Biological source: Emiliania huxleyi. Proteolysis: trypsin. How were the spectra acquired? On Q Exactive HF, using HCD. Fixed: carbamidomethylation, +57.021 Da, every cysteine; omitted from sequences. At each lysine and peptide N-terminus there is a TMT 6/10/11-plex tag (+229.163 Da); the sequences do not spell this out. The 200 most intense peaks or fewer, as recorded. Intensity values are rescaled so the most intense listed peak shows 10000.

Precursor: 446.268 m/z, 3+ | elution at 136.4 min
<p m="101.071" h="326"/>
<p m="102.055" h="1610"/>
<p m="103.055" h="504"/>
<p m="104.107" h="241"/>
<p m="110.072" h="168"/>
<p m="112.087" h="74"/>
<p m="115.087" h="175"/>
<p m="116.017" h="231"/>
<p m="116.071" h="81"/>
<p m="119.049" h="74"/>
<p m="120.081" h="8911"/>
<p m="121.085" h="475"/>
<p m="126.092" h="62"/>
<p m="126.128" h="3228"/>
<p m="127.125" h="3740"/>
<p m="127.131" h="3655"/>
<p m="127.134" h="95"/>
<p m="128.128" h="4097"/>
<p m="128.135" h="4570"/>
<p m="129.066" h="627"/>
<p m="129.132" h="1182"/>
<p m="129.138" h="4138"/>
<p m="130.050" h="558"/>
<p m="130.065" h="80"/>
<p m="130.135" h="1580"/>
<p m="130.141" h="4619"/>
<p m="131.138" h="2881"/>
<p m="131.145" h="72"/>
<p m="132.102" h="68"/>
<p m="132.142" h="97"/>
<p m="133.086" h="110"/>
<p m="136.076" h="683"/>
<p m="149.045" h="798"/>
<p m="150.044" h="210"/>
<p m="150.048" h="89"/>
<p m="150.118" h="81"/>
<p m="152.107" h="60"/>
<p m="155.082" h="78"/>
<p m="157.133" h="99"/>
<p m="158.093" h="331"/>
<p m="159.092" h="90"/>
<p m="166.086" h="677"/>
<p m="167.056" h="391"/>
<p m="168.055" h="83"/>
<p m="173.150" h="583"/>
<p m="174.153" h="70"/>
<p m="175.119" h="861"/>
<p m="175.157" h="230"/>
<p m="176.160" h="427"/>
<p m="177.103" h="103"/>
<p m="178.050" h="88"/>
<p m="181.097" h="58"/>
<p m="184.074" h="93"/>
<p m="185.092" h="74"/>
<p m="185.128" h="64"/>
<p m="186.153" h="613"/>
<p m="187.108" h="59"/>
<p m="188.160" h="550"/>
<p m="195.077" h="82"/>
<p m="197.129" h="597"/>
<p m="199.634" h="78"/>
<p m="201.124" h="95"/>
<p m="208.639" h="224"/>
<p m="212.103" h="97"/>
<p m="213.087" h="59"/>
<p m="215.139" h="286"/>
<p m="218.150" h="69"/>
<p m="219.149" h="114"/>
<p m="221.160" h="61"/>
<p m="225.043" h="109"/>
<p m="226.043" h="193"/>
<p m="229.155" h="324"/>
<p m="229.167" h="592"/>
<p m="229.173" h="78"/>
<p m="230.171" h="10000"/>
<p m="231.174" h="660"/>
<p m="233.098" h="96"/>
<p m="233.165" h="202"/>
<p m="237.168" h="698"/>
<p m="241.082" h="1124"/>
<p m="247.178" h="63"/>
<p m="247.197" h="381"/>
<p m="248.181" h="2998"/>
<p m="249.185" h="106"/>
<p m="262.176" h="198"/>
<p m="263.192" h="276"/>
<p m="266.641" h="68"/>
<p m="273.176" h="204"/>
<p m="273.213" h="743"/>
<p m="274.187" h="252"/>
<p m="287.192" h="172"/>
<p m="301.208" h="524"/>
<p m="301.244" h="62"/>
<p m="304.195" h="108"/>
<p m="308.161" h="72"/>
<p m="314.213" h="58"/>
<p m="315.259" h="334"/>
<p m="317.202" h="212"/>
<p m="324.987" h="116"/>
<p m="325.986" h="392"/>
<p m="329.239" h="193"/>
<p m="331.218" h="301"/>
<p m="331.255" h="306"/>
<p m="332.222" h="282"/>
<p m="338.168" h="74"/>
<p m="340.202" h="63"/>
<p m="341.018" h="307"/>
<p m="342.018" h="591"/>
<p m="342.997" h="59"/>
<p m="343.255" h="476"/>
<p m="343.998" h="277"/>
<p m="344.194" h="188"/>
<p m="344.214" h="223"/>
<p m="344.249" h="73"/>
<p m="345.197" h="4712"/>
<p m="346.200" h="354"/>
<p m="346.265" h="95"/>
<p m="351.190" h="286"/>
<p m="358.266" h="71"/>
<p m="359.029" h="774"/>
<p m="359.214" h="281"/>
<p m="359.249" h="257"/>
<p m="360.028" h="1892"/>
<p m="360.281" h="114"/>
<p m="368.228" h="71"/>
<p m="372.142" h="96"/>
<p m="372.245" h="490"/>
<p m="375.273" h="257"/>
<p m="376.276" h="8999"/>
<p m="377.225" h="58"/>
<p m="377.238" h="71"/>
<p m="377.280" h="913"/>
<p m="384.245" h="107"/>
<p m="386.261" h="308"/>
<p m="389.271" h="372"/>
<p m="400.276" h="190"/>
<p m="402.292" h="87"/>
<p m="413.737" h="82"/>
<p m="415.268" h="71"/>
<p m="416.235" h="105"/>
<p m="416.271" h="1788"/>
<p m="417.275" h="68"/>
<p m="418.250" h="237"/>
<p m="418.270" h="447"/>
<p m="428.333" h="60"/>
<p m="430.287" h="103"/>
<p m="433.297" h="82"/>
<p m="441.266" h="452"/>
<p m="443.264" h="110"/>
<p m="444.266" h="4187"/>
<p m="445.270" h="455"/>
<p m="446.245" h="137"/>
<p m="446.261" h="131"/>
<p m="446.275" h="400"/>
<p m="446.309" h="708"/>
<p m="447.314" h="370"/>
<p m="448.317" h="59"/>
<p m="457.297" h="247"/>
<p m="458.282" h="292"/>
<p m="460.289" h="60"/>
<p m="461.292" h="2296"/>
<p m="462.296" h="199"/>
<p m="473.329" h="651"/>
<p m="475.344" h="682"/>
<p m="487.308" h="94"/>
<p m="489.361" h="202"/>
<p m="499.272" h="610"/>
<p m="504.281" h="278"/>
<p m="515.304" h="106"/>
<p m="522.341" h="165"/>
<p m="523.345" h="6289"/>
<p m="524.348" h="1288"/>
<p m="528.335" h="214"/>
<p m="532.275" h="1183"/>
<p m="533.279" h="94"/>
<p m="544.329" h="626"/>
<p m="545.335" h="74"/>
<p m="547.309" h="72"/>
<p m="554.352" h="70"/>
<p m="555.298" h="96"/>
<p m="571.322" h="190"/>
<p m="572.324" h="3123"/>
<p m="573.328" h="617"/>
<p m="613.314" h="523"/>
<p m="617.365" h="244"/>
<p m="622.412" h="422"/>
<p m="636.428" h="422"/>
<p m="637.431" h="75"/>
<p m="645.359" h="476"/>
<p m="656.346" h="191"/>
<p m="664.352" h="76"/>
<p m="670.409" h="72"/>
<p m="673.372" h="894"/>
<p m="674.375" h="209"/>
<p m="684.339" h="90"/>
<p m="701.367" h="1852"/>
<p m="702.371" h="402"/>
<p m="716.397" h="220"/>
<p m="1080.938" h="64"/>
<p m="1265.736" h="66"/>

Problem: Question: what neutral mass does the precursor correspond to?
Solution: The calculation (m/z − 1.00728) × 3 returns 1335.782 Da.

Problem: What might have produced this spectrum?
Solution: DVQEIFK, 0.95

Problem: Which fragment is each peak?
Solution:
- 101.071: imm(Q)
- 102.055: imm(E)
- 120.081: imm(F)
- 121.085: imm(F) 13C
- 126.128: reporter ion
- 127.125: reporter ion
- 127.131: reporter ion
- 127.134: reporter ion
- 128.128: reporter ion
- 128.135: reporter ion
- 129.132: reporter ion
- 129.138: reporter ion
- 130.135: reporter ion
- 130.141: reporter ion
- 131.138: reporter ion
- 131.145: reporter ion
- 132.142: reporter ion 13C
- 230.171: whole tag
- 231.174: whole tag 13C
- 262.176: y2(2+)
- 317.202: a1
- 345.197: b1
- 346.200: b1 13C
- 358.266: y1-H2O
- 359.249: y1-NH3
- 376.276: y1
- 377.280: y1 13C
- 416.271: a2
- 417.275: a2 13C
- 444.266: b2
- 445.270: b2 13C
- 523.345: y2
- 524.348: y2 13C
- 544.329: a3
- 545.335: a3 13C
- 555.298: b3-NH3
- 572.324: b3
- 573.328: b3 13C
- 636.428: y3
- 637.431: y3 13C
- 673.372: a4
- 674.375: a4 13C
- 684.339: b4-NH3
- 701.367: b4
- 702.371: b4 13C

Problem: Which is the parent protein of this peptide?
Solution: RNA helicase (EHUX00137_LOCUS33520, A0A7S3T7E9), residues 225 to 231 (not unique: other genes encoding it, 1).

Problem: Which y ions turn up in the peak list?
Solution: y1, y2 and y3.

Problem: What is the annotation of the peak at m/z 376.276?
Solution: m/z 376.276 is identified as y1, representing the last residue (K), charge 1+.